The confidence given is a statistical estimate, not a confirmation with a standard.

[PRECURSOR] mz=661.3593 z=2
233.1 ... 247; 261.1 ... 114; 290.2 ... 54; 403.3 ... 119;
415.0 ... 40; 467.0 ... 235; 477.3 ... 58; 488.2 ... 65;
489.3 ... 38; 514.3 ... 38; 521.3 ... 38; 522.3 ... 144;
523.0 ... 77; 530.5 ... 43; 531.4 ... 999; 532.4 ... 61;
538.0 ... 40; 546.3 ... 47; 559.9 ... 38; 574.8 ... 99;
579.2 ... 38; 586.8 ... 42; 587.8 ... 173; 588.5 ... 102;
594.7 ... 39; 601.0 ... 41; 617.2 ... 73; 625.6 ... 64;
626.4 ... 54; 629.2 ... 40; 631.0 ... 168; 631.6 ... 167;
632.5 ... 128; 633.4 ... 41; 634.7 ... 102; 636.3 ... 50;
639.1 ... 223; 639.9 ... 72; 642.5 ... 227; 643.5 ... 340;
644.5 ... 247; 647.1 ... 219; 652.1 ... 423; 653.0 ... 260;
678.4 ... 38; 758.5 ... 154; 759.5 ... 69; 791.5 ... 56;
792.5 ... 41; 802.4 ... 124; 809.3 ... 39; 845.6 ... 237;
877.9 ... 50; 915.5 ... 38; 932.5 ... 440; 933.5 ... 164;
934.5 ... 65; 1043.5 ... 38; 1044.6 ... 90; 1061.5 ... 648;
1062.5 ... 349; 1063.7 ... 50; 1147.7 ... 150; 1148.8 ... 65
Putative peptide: FIESSNIKLDR
How sure: 70%
Next best: FIESSNIKIDR (25%)
Fragment ions, assuming the first: 233.1 a2, 261.1 b2, 290.2 y2, 403.3 y3, 467.0 y8 2+, 477.3 b4, 514.3 y4-NH3, 522.3 y9-H2O 2+, 531.4 y4, 532.4 y4 isotope, 546.3 b5-H2O, 587.8 y10 2+, 644.5 y5, 652.1 parent-H2O 2+, 678.4 b6, 758.5 y6, 759.5 y6 isotope, 791.5 b7, 845.6 y7, 915.5 y8-NH3, 932.5 y8, 933.5 y8 isotope, 1044.6 y9-NH3, 1061.5 y9, 1062.5 y9 isotope, 1147.7 b10, 1148.8 b10 isotope

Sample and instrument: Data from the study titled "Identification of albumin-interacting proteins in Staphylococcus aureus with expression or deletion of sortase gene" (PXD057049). The specimen is from Staphylococcus aureus. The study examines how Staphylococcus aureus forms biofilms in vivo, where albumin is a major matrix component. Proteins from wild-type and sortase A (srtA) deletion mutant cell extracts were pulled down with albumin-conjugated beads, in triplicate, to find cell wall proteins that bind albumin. Experimental condition: genotype: srtA deletion; treatment: albumin bait; extract: albumin pull-down. Proteins were cut into peptides with trypsin. The instrument was LTQ Orbitrap Elite, and the fragmentation method was CID. The fragment scans are low resolution (about ±0.5 m/z).